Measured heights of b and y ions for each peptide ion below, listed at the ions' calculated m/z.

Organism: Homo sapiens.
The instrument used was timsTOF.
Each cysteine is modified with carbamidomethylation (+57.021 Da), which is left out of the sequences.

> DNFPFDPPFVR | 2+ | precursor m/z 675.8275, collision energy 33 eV
m/z=377.146, I=1511 b_3
m/z=518.309, I=1860 y_4
m/z=615.361, I=9999 y_5
m/z=730.388, I=2093 y_6
m/z=877.457, I=2239 y_7
m/z=974.509, I=1802 y_8
m/z=1176.536, I=1192 b_10

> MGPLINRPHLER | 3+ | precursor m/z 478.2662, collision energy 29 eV
m/z=286.122, I=1260 b_3
m/z=304.162, I=1496 y_2
m/z=399.206, I=2362 b_4
m/z=404.233, I=2467 y_6^2
m/z=417.246, I=3518 y_3
m/z=461.254, I=8608 y_7^2
m/z=517.796, I=9999 y_8^2
m/z=554.305, I=577 y_4
m/z=574.338, I=7636 y_9^2
m/z=622.865, I=5932 y_10^2
m/z=651.357, I=6376 y_5
m/z=651.375, I=9604 y_11^2
m/z=782.434, I=1076 b_7
m/z=921.501, I=236 y_7
m/z=1129.630, I=1680 b_10
m/z=1147.669, I=1784 y_9

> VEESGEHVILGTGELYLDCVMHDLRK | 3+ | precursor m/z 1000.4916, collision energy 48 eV
m/z=416.298, I=4433 y_3
m/z=449.750, I=7836 y_7^2
m/z=587.279, I=7734 y_9^2
m/z=719.346, I=5258 b_14^2
m/z=768.316, I=5361 b_7
m/z=799.424, I=5463 y_6
m/z=846.416, I=6186 y_13^2
m/z=867.384, I=3918 b_8
m/z=898.493, I=5771 y_7
m/z=913.962, I=9794 b_17^2
m/z=925.450, I=9999 y_15^2
m/z=953.961, I=8554 y_16^2
m/z=980.468, I=6908 b_9
m/z=1093.552, I=3608 b_10
m/z=1116.579, I=4948 y_19^2
m/z=1150.574, I=4021 b_11
m/z=1173.550, I=4226 y_9
m/z=1286.634, I=2680 y_10

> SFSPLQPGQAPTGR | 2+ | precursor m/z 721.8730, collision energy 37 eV
m/z=322.140, I=3691 b_3
m/z=430.241, I=7846 y_4
m/z=501.278, I=3999 y_5
m/z=532.277, I=2051 b_5
m/z=660.335, I=2768 b_6
m/z=686.358, I=3845 y_7
m/z=783.411, I=9999 y_8
m/z=911.469, I=1538 y_9
m/z=1013.505, I=3640 b_10
m/z=1024.553, I=2820 y_10
m/z=1121.606, I=4306 y_11

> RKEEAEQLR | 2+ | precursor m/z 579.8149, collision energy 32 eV
m/z=416.262, I=9618 y_3
m/z=543.289, I=6835 b_4
m/z=614.326, I=4050 b_5
m/z=616.341, I=9999 y_5
m/z=743.368, I=5190 b_6
m/z=745.384, I=4050 y_6
m/z=871.427, I=8227 b_7
m/z=874.427, I=7343 y_7
m/z=984.511, I=5317 b_8
m/z=1002.521, I=7470 y_8

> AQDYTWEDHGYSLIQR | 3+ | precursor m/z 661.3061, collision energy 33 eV
m/z=303.178, I=5288 y_2
m/z=315.130, I=7289 b_3
m/z=416.262, I=4516 y_3
m/z=487.264, I=3999 y_8^2
m/z=609.299, I=6191 y_10^2
m/z=616.378, I=5161 y_5
m/z=702.339, I=4194 y_11^2
m/z=727.286, I=2903 b_12^2
m/z=752.863, I=1225 y_12^2
m/z=779.441, I=3676 y_6
m/z=834.394, I=8837 y_13^2
m/z=836.462, I=4065 y_7
m/z=891.908, I=9999 y_14^2
m/z=973.521, I=1420 y_8
m/z=1088.548, I=3999 y_9

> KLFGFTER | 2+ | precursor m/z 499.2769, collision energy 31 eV
m/z=389.255, I=3005 b_3
m/z=405.209, I=4477 y_3
m/z=552.278, I=9999 y_4
m/z=609.299, I=3986 y_5
m/z=756.367, I=9447 y_6
m/z=869.452, I=7055 y_7

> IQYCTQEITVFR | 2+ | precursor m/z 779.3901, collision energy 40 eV
m/z=405.213, I=5654 b_3
m/z=522.303, I=6147 y_4
m/z=635.388, I=2049 y_5
m/z=764.430, I=738 y_6
m/z=794.350, I=6064 b_6
m/z=892.489, I=4016 y_7
m/z=923.393, I=820 b_7
m/z=993.536, I=9999 y_8
m/z=1153.567, I=2622 y_9
m/z=1316.630, I=1803 y_10

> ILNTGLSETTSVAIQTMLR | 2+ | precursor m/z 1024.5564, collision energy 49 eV
m/z=288.203, I=3667 y_2
m/z=442.266, I=7914 b_4
m/z=499.287, I=9999 b_5
m/z=520.291, I=4250 y_4
m/z=612.372, I=4499 b_6
m/z=648.350, I=4665 y_5
m/z=832.471, I=6747 y_7
m/z=931.539, I=3415 y_8
m/z=1018.571, I=833 y_9
m/z=1119.619, I=5000 y_10
m/z=1220.667, I=833 y_11
m/z=1349.709, I=833 y_12
m/z=1436.741, I=4665 y_13

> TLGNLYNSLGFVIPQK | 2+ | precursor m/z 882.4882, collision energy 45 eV
m/z=215.139, I=5327 b_2
m/z=372.224, I=9999 y_3
m/z=485.308, I=2951 y_4
m/z=499.287, I=4016 b_5
m/z=662.351, I=4509 b_6
m/z=731.445, I=3442 y_6
m/z=788.466, I=3689 y_7
m/z=901.551, I=3032 y_8
m/z=976.510, I=6391 b_9
m/z=988.583, I=3278 y_9
m/z=1033.531, I=901 b_10
m/z=1102.625, I=4179 y_10
m/z=1180.600, I=1721 b_11
m/z=1265.689, I=2951 y_11
m/z=1279.668, I=3195 b_12